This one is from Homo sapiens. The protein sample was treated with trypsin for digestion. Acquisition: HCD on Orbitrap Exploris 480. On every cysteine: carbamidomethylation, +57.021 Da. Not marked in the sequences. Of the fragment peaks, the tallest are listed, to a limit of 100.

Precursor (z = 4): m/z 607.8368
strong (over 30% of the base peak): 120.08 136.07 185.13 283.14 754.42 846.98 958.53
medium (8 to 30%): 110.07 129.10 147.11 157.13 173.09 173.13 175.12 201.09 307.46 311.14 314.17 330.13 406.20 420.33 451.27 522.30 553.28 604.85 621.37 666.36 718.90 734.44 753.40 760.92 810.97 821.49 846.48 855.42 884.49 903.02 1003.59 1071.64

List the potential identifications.
FYLAELALALDHLHSLGIIYR (confidence 99%)

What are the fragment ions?
175.12 y1; 451.27 y3; 621.37 y5; 821.49 y7; 958.53 y8; 1071.64 y9; 604.85 y10^2; 718.90 y12^2; 754.42 y13^2; 810.97 y14^2; 846.48 y15^2; 903.02 y16^2; 311.14 b2; 283.14 a2; 157.13 int. LA-CO; 173.09 int. AE-CO; 185.13 int. LA; 201.09 int. AE; 314.17 int. LAE; 110.07 Imm-H; 120.08 Imm-F; 136.07 Imm-Y; 846.98 y15^2 isotope

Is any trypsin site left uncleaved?
No site was missed.

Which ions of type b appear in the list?
b2.

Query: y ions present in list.
y1, y3, y5, y7, y8, y9, y10, y12, y13, y14, y15 and y16.

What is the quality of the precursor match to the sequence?
Against the calculated m/z of 607.8401, the error is -5.5 ppm.